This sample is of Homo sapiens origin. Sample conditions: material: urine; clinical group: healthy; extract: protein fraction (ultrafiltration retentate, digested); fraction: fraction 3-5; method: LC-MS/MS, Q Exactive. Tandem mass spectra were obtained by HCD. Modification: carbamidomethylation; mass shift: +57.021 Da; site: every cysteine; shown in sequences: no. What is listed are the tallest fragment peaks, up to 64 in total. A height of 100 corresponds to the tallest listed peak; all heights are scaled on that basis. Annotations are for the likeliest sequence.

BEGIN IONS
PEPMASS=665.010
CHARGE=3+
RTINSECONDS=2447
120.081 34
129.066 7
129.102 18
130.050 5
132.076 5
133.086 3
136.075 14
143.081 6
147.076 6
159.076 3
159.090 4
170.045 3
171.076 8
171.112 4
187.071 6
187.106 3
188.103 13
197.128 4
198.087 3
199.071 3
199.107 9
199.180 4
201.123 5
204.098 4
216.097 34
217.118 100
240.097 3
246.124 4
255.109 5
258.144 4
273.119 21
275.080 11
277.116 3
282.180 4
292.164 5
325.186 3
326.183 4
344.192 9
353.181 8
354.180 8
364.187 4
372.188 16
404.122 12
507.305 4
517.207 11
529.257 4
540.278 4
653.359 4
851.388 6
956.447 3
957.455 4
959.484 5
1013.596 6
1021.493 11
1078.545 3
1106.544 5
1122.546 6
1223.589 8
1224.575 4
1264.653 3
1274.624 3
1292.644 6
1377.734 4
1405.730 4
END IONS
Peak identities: 217.118 y2 | 120.081 F immonium | 216.097 b2 | 273.119 b3 | 372.188 b4 | 188.103 a2 | 1021.493 y9 | 199.107 y2-H2O | 344.192 a4 | 1223.589 y11 | 354.180 b4-H2O | 851.388 y7 | 1122.546 y10 | 201.123 int IS | 255.109 b3-H2O | 653.359 b7-H2O | 258.144 int TGV | 171.112 int GL | 364.187 y3 | 159.076 int TG | 187.106 int SV | 198.087 b2-H2O | 199.071 b2-NH3
Possible peptides:
1. NTGVISVVTTGLDRESFPT [very strong]
Calculated mass: 1992.0164 Da
Bond coverage: 9 of 18
Protein: Cadherin-1 (CDH1, P12830)
Organism: Homo sapiens
Neutral mass: 1992.008 Da